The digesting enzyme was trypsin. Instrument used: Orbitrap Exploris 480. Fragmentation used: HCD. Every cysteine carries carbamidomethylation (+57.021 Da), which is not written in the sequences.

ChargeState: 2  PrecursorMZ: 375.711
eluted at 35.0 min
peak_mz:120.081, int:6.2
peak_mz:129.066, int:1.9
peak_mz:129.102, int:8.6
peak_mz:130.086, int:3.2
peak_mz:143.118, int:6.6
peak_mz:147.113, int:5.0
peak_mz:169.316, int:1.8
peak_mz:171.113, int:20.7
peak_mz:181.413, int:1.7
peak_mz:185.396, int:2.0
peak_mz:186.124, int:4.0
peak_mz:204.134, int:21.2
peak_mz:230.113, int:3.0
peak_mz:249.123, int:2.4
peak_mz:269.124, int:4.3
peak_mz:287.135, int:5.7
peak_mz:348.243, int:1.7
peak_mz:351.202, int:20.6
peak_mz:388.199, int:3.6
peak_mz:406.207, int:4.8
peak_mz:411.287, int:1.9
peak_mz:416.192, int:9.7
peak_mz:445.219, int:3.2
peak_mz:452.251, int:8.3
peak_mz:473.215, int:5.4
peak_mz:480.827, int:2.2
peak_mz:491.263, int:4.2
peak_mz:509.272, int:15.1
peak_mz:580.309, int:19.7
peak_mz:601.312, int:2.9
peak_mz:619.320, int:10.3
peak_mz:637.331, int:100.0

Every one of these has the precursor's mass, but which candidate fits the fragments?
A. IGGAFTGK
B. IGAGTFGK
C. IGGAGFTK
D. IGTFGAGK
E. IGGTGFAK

Candidate B. Matched b and y ion counts: 6 for A, 8 for B, 5 for C, 5 for D and 4 for E.

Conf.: very high, 99%
Ion assignments: 120.081 -> imm. F, 129.066 -> GA internal, 129.102 -> y1-H2O, 130.086 -> y1-NH3, 143.118 -> a2, 147.113 -> y1, 171.113 -> b2, 186.124 -> y2-H2O, 204.134 -> y2, 230.113 -> AGT internal, 249.123 -> TF internal, 287.135 -> GAGT internal, 351.202 -> y3, 452.251 -> y4, 491.263 -> y5-H2O, 509.272 -> y5, 580.309 -> y6, 619.320 -> y7-H2O, 637.331 -> y7